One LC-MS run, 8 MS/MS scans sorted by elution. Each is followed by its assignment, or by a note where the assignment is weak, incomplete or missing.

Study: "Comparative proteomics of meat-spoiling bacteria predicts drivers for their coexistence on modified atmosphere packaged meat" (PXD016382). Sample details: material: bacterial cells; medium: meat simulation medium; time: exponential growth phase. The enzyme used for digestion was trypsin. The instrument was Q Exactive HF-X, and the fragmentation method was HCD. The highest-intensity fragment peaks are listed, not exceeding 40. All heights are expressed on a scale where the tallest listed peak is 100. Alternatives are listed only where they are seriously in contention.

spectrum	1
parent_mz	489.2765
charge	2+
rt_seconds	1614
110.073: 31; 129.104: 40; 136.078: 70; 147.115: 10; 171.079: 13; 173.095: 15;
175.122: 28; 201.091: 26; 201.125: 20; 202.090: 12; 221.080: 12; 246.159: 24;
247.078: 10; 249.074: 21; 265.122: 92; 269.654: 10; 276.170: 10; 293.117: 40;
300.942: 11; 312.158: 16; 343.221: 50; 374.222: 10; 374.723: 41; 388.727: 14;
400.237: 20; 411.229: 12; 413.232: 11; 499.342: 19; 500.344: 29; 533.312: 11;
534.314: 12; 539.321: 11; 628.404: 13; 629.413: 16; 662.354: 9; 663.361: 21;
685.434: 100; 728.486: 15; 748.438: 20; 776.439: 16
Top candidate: not identified

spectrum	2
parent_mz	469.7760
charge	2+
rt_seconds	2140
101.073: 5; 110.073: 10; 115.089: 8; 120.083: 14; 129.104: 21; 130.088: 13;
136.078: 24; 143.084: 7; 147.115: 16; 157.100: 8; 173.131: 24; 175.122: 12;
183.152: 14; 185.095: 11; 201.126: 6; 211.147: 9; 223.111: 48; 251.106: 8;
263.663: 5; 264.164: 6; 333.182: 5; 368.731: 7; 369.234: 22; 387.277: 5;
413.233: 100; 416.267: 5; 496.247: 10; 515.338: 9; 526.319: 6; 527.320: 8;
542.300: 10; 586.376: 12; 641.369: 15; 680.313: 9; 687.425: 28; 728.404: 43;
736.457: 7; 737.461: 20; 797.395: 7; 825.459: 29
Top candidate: unknown

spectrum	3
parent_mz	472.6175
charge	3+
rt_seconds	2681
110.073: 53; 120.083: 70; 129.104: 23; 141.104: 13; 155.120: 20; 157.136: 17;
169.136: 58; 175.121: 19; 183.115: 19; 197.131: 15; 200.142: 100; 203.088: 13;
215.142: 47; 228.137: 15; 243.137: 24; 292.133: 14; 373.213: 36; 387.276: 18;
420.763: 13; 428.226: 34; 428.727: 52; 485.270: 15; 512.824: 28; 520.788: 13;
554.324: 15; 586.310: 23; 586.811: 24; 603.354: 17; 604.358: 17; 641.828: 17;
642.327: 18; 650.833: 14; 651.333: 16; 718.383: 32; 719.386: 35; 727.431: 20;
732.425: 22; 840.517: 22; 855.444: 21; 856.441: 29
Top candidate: none found

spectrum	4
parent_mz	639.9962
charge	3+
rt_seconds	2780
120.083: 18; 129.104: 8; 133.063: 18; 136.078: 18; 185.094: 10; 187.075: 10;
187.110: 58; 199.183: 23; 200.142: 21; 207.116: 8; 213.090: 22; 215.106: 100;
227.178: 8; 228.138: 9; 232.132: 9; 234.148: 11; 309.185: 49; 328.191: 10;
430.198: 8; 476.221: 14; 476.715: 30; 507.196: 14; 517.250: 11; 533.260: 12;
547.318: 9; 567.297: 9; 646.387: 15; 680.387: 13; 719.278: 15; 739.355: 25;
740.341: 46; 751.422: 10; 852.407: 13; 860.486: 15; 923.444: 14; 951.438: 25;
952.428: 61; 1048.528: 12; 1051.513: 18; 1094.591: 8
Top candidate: IGPSFAYGPNYAIDAHPK
Est. probability: 60%
Alternatives: none
Annotation: {"immonium F": 120.083, "immonium Y": 136.078, "y5": 567.297, "y7": 751.422}

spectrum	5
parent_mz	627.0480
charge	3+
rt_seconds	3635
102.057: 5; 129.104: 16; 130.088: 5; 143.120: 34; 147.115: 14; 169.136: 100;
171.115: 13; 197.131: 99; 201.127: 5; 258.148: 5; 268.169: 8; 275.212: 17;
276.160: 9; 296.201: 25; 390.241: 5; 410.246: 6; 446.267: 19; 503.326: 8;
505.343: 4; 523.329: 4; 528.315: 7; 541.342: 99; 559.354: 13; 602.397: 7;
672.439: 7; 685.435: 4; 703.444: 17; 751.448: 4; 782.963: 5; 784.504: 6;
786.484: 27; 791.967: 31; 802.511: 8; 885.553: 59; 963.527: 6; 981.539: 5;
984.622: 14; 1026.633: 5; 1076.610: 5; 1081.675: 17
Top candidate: unidentified

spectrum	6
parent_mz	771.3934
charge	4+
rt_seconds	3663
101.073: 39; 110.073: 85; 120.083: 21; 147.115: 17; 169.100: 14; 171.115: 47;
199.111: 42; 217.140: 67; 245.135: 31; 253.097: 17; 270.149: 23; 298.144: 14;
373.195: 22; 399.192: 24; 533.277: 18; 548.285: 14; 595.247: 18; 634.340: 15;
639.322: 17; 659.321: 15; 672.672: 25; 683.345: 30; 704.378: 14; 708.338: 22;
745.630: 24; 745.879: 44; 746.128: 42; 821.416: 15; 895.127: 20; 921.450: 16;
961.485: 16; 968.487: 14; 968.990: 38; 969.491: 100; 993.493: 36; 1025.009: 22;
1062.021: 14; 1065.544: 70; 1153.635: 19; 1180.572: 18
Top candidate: none found

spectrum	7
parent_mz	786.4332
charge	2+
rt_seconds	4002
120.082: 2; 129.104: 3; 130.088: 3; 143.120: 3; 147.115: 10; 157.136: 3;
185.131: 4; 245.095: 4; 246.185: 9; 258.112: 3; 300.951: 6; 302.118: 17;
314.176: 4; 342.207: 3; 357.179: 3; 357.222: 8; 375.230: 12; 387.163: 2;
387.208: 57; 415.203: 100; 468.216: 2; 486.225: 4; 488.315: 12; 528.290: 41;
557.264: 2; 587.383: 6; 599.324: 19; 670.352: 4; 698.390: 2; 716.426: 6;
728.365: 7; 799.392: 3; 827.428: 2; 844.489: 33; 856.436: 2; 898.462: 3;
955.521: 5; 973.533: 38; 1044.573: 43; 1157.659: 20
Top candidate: not identified

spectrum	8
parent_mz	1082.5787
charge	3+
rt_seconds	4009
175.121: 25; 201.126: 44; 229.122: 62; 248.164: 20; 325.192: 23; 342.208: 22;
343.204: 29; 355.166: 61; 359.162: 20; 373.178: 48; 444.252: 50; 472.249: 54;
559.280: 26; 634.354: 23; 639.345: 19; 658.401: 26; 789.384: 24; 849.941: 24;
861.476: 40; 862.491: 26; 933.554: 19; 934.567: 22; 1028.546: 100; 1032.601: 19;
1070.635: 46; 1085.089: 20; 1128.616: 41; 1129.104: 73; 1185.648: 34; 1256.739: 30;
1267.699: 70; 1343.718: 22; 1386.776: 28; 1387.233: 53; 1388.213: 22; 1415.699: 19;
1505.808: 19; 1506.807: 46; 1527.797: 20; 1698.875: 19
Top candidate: no peptide assigned